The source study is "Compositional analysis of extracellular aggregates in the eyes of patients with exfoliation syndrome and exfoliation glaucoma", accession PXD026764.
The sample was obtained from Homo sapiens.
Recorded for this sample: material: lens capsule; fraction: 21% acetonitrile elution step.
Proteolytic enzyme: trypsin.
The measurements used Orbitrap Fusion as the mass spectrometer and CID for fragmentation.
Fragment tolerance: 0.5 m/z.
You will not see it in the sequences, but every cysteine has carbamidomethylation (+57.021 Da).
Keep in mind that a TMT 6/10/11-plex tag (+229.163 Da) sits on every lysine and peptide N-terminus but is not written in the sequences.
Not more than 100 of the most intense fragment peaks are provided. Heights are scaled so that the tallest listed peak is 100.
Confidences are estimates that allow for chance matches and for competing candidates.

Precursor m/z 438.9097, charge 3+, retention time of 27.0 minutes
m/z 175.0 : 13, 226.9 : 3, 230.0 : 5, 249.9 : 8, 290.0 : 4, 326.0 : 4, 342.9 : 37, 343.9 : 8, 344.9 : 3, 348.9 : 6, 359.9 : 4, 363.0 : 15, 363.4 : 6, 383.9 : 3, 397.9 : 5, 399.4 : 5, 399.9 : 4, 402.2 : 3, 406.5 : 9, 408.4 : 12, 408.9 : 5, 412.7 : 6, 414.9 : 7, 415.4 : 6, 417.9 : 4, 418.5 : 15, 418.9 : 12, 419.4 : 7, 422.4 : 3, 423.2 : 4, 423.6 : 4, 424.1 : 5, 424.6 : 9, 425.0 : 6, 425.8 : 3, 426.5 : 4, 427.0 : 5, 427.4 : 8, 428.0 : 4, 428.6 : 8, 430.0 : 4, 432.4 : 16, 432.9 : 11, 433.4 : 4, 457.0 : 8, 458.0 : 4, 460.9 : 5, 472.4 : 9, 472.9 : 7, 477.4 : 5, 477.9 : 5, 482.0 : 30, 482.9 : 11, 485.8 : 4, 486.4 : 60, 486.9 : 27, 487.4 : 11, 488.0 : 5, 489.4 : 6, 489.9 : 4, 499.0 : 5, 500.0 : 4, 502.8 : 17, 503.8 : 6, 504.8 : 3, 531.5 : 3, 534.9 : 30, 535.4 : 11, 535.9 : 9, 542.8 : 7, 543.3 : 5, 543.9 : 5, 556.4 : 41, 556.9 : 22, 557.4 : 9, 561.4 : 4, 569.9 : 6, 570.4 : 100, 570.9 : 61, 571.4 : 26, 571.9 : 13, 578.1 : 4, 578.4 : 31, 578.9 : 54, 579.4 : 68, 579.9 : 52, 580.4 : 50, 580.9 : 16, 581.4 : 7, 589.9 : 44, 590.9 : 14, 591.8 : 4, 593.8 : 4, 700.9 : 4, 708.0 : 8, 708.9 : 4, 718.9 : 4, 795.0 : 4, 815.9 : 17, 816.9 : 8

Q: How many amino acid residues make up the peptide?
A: Length: 9 residues.

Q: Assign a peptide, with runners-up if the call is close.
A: LRPESCPAR, very high, 98%

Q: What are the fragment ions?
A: 175.0 -> y1; 342.9 -> y3 or b1; 363.0 -> b4++; 406.5 -> b5++; 408.4 -> y7++; 432.9 -> p-H2O+++; 482.0 -> b2-NH3; 482.9 -> b2-NH3 isotope; 486.4 -> y8++ or b6++; 499.0 -> b2; 502.8 -> y4; 503.8 -> y4 isotope; 534.9 -> b7++; 570.4 -> b8++; 589.9 -> y5; 590.9 -> y5 isotope; 815.9 -> y7; 816.9 -> y7 isotope